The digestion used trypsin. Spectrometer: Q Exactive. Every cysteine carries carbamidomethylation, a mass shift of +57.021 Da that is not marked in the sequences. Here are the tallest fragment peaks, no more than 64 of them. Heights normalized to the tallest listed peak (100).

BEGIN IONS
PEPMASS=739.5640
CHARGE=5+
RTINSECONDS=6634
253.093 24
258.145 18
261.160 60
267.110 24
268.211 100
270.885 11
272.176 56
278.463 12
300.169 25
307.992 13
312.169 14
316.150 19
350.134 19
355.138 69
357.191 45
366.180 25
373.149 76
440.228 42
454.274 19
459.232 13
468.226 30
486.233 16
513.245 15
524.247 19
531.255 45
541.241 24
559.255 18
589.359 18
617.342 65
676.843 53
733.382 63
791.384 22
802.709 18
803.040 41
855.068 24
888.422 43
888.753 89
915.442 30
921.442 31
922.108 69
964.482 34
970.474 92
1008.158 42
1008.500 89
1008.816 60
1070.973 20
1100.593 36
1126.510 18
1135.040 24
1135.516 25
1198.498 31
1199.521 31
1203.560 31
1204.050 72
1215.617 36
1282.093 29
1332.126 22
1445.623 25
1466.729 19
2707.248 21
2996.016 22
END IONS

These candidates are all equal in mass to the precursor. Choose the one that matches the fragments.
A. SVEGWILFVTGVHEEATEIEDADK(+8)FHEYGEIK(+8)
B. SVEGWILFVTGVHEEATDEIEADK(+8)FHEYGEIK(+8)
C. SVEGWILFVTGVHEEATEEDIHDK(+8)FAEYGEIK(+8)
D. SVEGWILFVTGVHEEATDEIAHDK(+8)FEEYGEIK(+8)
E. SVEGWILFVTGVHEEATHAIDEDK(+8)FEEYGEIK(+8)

Option C: SVEGWILFVTGVHEEATEEDIHDK(+8)FAEYGEIK(+8). Matched b and y ion counts: 15 for A, 15 for B, 18 for C, 13 for D and 14 for E.

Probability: 99%
Peak labels: 258.145 = int(VTG); 268.211 = y2; 300.169 = y5-18^2; 316.150 = b3; 350.134 = int(EYG); 355.138 = int(EGW-18); 357.191 = int(GWI); 366.180 = int(VHE); 373.149 = int(EGW); 454.274 = y4; 486.233 = int(EGWI); 531.255 = a5; 541.241 = b5-18; 559.255 = b5; 617.342 = y5; 676.843 = y11^2; 733.382 = y12^2; 802.709 = y20^3; 803.040 = y20^3 iso1; 888.422 = y23^3; 888.753 = y23^3 iso1; 921.442 = y24^3; 964.482 = y8; 970.474 = y16^2; 1008.158 = y26^3; 1008.500 = y26^3 iso1; 1100.593 = y9; 1126.510 = y19-17^2; 1135.040 = y19^2; 1203.560 = y20^2; 1215.617 = y10; 1332.126 = y23^2